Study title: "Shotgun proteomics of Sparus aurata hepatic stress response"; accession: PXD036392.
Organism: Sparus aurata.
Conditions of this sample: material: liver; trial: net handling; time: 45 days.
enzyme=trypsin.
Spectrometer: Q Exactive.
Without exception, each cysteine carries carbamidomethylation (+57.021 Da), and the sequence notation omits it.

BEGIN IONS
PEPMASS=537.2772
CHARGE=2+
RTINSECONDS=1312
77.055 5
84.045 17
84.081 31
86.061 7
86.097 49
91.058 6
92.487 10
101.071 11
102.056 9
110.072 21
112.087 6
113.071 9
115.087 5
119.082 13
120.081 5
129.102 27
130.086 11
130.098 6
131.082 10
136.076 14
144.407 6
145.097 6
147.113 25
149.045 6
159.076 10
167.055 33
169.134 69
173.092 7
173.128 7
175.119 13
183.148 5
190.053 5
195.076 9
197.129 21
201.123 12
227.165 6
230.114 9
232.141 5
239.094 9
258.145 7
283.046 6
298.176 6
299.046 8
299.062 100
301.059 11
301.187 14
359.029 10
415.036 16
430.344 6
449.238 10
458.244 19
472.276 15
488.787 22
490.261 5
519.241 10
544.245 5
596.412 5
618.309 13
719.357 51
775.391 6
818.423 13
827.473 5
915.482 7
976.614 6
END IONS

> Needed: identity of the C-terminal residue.
K (lysine).

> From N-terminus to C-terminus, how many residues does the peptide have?
Residue count: 10.

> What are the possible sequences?
1. GTPVTVDQEK (99%)

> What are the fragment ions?
84.05 E-H2O immonium; 84.08 K-NH3 immonium; 101.07 Q immonium; 102.06 E immonium; 129.10 y1-H2O; 130.09 y1-NH3; 131.08 a2; 147.11 y1; 159.08 b2; 258.15 y2-H2O; 298.18 int. TPV; 449.24 y8-H2O²⁺; 458.24 y8²⁺; 519.24 y4; 618.31 y5; 719.36 y6; 818.42 y7; 915.48 y8

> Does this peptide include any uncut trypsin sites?
Count: 0.

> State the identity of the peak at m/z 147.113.
What appears at m/z 147.113 is y1, namely the last residue (K), charge 1+.

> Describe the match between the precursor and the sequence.
Expected m/z 537.2773; deviation -0.2 ppm.